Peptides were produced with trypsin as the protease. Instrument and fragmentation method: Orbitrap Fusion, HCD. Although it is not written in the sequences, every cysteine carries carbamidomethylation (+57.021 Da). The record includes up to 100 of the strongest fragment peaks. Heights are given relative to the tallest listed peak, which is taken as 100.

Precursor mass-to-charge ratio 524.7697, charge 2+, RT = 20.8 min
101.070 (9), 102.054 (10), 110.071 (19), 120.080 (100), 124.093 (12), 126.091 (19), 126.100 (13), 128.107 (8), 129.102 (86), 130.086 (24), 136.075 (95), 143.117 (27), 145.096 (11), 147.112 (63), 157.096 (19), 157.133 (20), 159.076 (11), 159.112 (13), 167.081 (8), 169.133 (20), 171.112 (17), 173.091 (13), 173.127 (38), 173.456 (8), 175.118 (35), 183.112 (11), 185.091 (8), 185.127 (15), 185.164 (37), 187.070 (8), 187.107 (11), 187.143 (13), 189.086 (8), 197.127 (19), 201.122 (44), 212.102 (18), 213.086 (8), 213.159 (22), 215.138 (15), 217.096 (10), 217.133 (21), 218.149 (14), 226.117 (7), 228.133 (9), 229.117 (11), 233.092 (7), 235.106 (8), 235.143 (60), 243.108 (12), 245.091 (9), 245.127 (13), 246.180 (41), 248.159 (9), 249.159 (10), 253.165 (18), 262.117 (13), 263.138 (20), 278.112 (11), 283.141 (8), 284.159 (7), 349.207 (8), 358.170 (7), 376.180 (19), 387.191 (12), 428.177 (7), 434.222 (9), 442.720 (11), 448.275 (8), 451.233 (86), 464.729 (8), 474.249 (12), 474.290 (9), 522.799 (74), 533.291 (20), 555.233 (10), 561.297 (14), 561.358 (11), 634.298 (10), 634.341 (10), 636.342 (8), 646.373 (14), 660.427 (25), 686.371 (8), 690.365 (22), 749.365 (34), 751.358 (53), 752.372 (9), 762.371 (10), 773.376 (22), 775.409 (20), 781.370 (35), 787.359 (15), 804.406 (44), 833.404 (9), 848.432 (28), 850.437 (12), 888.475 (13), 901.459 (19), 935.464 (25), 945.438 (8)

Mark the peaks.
[(102.054, "Imm-E"), (120.080, "Imm-F"), (129.102, "y1-H2O+"), (130.086, "y1-NH3+"), (147.112, "y1+"), (217.133, "a2+"), (245.127, "b2+"), (246.180, "y2+"), (428.177, "internal-PNSE"), (442.720, "y8-NH3++"), (451.233, "y8++"), (474.290, "y4+"), (690.365, "y6+"), (804.406, "y7+"), (901.459, "y8+")]

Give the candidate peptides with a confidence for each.
FPNSEVEVK - 99%

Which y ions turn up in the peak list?
y1, y2, y4, y6, y7 and y8.